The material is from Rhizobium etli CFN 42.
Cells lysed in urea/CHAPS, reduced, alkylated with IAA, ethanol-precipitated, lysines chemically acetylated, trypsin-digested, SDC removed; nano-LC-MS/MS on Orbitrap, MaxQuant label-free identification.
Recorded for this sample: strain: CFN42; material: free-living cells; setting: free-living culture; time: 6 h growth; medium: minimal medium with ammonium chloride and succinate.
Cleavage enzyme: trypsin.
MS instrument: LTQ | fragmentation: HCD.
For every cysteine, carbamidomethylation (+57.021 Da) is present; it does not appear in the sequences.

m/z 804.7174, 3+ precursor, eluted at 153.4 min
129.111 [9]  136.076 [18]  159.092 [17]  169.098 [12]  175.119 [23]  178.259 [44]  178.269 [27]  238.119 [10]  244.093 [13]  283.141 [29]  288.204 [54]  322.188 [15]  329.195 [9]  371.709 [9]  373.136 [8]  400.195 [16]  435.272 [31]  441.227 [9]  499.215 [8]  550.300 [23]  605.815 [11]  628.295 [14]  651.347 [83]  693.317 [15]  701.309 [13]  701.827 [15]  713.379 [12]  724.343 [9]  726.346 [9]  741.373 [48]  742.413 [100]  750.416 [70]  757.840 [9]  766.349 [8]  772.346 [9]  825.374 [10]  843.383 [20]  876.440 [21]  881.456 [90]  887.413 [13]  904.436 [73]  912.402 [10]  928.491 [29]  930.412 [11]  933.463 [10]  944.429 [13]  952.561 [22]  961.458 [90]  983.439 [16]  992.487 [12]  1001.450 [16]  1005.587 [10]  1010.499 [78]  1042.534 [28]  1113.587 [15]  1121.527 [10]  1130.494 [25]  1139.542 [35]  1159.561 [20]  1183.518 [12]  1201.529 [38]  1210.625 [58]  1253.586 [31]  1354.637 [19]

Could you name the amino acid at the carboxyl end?
Arginine, R.

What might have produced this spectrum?
QDRPMLYGPTNEEMVTDIFR - very high

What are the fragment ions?
175.119 is y1+, 322.188 is y2+, 435.272 is y3+, 550.300 is y4+, 651.347 is y5+, 750.416 is y6+, 881.456 is y7+, 1010.499 is y8+, 1139.542 is y9+, 1253.586 is y10+, 1354.637 is y11+, 726.346 is y12++, 244.093 is b2+, 400.195 is b3+, 628.295 is b5+, 741.373 is b6+, 904.436 is b7+, 961.458 is b8+, 1159.561 is b10+, 701.827 is b12++, 766.349 is b13++, 992.487 is y8-H2O+, 1121.527 is y9-H2O+, 724.343 is b6-NH3+, 887.413 is b7-NH3+, 944.429 is b8-NH3+, 693.317 is b12-NH3++, 757.840 is b13-NH3++, 713.379 is a6+, 876.440 is a7+, 933.463 is a8+, 373.136 is int NEE, 136.076 is Y immonium